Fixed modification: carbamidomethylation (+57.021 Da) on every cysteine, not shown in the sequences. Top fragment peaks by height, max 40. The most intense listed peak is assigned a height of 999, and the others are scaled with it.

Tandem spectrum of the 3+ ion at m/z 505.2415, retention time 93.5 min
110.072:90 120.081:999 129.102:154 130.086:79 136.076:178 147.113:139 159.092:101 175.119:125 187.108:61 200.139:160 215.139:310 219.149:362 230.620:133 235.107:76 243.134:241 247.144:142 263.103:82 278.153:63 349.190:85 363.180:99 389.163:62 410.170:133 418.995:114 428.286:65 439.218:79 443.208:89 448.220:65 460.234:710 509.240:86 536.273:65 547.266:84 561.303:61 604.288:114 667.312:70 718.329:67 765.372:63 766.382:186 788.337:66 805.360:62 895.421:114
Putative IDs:
* VFFDVTSNGSPMGR, very high
PTMs: none
Theoretical neutral mass: 1512.7031 Da
Cleavages seen: 9 of 13
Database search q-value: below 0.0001
Residues whose order the peaks leave open: V1-F2, F3-D4, V5-T6, M12-G13
Ions assigned: 120.081 (imm(F)) | 460.234 (y4) | 219.149 (a2) | 247.144 (b2) | 410.170 (internal FFD) | 230.620 (y4^2) | 175.119 (y1) | 604.288 (y6) | 363.180 (y3) | 443.208 (y4-NH3) | 509.240 (b4) | 547.266 (y5) | 263.103 (internal FD) | 235.107 (internal FD-CO) | 718.329 (y7) | 788.337 (y8-NH3) | 805.360 (y8)

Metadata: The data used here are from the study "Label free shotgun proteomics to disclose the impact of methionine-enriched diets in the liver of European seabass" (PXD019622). Derived from Dicentrarchus labrax. Recorded for this sample: material: liver; time: 85 days of feeding. Enzyme: trypsin. Acquired on Q Exactive.